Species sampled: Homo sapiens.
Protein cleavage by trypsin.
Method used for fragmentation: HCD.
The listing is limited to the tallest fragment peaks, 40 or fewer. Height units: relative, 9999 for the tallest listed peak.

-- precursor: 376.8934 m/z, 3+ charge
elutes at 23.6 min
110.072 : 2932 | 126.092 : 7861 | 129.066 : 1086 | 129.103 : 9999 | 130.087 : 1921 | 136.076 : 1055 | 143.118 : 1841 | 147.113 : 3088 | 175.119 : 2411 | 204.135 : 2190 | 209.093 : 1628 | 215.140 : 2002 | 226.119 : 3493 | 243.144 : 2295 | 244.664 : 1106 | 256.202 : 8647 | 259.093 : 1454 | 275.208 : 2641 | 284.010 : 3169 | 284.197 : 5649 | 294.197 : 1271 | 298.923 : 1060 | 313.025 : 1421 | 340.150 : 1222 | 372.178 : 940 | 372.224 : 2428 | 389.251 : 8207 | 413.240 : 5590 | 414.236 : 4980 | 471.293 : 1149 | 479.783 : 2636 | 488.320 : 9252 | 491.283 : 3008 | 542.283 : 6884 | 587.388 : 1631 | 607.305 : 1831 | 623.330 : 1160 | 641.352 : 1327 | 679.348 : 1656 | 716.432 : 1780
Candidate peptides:
- [Acetyl]-KLEEVVNKK (confidence 99%)
Mass error: +3.0 ppm; Intensity explained: 69%; Protein: Zinc finger CCCH domain-containing protein 15 (ZC3H15, Q8WU90); Position in protein: 157-165; Taxon: Homo sapiens; Neutral mass: 1127.658 Da
Fragment matches:
m/z 147.113: y1 +K
m/z 275.208: y2 +K
m/z 389.251: y3 +N
m/z 488.320: y4 +V
m/z 244.664: y4(2+)
m/z 587.388: y5 +V
m/z 294.197: y5(2+)
m/z 716.432: y6 +E
m/z 479.783: y8(2+) +LE
m/z 284.197: b2 +[Acetyl]-KL
m/z 413.240: b3 +E
m/z 542.283: b4 +E
m/z 641.352: b5 +V
m/z 129.103: y1-H2O
m/z 130.087: y1-NH3
m/z 372.224: y3-NH3
m/z 471.293: y4-NH3
m/z 414.236: y7-H2O(2+)
m/z 143.118: a1
m/z 256.202: a2
m/z 243.144: NK internal
m/z 259.093: EE internal
m/z 372.178: LEE internal